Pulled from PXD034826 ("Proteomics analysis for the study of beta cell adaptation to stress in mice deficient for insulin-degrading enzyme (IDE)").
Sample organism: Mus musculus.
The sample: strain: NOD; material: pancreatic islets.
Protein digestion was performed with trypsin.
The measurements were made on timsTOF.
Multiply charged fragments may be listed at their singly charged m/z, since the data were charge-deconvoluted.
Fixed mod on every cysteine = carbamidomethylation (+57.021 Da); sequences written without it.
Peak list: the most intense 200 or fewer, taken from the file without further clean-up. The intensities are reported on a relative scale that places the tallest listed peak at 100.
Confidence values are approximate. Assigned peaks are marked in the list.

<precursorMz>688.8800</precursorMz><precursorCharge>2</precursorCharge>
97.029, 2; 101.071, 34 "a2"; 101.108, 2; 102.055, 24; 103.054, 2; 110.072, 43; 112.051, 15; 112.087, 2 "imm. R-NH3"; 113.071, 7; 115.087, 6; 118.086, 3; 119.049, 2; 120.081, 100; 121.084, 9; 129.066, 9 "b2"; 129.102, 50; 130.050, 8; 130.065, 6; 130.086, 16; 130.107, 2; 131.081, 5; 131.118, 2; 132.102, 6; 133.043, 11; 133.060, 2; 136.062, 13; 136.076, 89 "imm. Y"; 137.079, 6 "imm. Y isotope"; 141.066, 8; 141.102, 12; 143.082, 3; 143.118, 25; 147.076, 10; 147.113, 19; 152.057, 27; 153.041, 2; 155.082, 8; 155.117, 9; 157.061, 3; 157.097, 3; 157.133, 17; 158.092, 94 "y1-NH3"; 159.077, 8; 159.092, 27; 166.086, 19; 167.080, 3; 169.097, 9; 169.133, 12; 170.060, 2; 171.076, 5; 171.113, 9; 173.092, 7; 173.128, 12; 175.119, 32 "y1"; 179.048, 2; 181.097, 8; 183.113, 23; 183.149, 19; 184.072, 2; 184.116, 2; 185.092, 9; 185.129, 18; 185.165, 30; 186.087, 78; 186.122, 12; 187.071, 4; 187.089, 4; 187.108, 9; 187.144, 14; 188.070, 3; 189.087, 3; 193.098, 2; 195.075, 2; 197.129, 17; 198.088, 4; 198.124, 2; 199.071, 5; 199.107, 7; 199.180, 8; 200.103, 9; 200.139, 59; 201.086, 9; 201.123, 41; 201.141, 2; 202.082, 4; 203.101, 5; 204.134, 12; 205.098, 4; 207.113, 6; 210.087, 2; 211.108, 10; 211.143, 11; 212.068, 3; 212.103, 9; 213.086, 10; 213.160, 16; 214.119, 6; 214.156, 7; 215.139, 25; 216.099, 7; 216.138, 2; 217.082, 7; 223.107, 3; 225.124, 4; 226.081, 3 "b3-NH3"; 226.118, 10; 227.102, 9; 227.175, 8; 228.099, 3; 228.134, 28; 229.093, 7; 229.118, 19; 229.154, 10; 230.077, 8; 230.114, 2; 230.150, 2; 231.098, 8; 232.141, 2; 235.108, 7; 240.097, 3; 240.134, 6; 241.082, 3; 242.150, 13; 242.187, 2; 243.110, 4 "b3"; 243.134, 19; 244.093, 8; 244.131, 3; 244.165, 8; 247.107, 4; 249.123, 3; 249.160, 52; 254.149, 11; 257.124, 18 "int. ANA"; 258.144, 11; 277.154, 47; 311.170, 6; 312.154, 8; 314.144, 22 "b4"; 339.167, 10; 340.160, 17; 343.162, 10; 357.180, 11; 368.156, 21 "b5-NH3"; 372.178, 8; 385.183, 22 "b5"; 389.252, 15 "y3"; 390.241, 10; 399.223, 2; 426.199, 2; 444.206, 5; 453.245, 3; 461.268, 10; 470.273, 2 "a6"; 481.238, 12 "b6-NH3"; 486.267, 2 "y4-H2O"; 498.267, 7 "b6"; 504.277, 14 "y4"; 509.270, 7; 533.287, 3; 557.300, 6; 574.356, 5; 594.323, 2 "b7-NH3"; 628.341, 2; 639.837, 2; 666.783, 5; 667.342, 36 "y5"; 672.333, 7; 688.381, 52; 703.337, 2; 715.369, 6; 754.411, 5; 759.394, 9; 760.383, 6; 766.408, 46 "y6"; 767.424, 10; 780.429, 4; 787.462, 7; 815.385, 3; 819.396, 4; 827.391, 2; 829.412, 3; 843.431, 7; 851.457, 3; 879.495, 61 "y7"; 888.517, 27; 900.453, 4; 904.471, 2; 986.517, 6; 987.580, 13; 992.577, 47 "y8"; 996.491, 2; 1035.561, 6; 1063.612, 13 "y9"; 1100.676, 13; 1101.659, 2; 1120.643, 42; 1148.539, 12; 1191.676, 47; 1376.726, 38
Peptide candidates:
#1 GANAALLVYDITR | 95%
Formula: C61H101N17O19
Share of listed intensity explained: 24%
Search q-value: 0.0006
Precursor neutral mass: 1375.745 Da